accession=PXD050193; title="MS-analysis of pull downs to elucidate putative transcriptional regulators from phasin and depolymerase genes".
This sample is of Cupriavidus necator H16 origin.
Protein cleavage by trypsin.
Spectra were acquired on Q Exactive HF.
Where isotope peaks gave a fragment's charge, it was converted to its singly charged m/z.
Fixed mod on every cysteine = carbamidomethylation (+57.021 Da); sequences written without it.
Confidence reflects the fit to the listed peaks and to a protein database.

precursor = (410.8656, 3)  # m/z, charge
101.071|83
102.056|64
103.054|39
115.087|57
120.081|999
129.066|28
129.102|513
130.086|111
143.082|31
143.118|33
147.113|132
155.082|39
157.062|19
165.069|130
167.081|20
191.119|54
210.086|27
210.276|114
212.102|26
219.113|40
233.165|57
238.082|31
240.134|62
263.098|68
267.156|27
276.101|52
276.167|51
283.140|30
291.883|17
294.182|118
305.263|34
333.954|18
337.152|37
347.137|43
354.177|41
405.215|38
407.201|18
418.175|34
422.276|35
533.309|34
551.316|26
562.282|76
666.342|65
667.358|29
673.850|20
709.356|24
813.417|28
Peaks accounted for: 101.07 = imm(Q); 102.06 = imm(E); 115.09 = AA-CO internal; 120.08 = imm(F); 129.10 = y1-H2O; 130.09 = y1-NH3; 143.08 = AA internal; 147.11 = y1; 191.12 = AF-CO internal; 212.10 = b2-CH4SO; 219.11 = AF internal; 267.16 = y4-H2O^2+; 276.10 = b2; 276.17 = y4^2+; 283.14 = b3-CH4SO; 294.18 = y2; 347.14 = b3; 354.18 = b4-CH4SO; 405.22 = EKF internal; 418.18 = b4; 422.28 = y3; 533.31 = y4-H2O; 551.32 = y4; 666.34 = y5; 813.42 = y6
Peptide candidates:
#1 M(ox)QAAFDEKFK (prob. 99%)
Mods: oxidation on M1
Formula: C55H83N13O17S
Explained intensity: 74%
Cleavages seen: 8 of 9
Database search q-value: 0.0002
From protein: Ca2+ sensor (EF-Hand superfamily) (H16_A3531, Q0K5Y1)
Taxon: Cupriavidus necator